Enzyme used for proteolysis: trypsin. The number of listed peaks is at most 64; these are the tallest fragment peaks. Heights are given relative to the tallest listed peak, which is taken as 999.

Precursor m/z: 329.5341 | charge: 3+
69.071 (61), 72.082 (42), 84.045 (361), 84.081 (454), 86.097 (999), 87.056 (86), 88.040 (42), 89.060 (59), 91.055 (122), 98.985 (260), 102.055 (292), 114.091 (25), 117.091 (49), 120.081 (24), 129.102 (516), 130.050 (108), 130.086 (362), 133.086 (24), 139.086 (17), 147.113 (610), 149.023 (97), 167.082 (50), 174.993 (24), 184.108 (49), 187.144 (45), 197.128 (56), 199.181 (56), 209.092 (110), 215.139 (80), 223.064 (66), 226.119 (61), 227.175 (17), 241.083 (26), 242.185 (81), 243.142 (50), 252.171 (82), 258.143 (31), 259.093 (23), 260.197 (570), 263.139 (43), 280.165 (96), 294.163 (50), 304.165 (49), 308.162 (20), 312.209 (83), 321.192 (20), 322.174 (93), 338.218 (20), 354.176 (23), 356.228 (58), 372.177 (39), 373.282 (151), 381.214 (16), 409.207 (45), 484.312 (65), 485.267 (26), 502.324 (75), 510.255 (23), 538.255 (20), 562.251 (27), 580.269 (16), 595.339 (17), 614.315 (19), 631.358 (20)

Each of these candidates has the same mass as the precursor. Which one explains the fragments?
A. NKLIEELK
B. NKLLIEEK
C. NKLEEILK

NKLEEILK, candidate C.

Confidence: 99%
Marked peaks: Imm-L/I = 86.097; y1 = 147.113; y2 = 260.197; y1-H2O = 129.102; Imm-K-NH3 = 84.081; y1-NH3 = 130.086; Imm-E-H2O = 84.045; Imm-E = 102.055; y3 = 373.282; a1 = 87.056; y2-H2O = 242.185; y4 = 502.324; y4-H2O = 484.312; b2-NH3 = 226.119; b3 = 356.228; IL-CO internal = 199.181; b2 = 243.142; y3++ = 187.144; LEE internal = 372.177; b4 = 485.267; EE-H2O internal = 241.083; EE internal = 259.093; y5 = 631.358; b3-H2O = 338.218; b5 = 614.315; IL internal = 227.175